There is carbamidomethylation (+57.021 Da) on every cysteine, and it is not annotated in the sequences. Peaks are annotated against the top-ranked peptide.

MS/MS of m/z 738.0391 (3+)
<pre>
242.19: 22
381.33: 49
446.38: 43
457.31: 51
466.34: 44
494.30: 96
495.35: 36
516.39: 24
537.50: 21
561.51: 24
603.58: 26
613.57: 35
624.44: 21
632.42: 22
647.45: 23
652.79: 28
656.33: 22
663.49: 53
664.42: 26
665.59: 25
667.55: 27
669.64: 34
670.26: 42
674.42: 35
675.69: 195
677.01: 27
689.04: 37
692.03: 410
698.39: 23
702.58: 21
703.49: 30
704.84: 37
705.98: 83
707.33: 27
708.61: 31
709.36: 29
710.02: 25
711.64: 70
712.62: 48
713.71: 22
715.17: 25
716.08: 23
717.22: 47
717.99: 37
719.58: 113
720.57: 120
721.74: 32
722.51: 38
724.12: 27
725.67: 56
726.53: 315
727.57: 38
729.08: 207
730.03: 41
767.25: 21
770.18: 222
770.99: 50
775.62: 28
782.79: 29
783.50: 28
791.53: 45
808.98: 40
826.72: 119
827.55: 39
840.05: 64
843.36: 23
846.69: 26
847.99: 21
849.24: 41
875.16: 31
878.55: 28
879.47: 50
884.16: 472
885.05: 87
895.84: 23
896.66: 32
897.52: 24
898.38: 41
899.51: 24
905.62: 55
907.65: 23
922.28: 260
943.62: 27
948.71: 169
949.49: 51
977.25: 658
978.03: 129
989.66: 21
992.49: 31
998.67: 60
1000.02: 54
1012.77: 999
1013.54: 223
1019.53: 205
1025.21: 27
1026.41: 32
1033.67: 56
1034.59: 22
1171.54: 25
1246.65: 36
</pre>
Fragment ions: 516.39 y4; 674.42 b7; 675.69 y18^3; 726.53 y12^2; 770.18 y13^2; 826.72 y14^2; 884.16 y15^2; 948.71 y16^2; 977.25 y17^2 or b18^2; 1012.77 y18^2
Proposed peptides:
- STAGEDLSFVETFSKPQQLK, probability 0.99
Modified residues: none; Calculated mass: 2211.1059 Da; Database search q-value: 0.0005; Residues whose order the peaks leave open: S1-T2, A3-G4, F9-P16, Q17-K20

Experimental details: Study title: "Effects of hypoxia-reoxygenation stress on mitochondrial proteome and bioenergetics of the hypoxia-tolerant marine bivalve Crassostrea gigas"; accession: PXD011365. The sample derives from Magallana gigas. The protein sample was treated with trypsin for digestion. Low-resolution MS/MS; allow 0.5 m/z on fragment masses.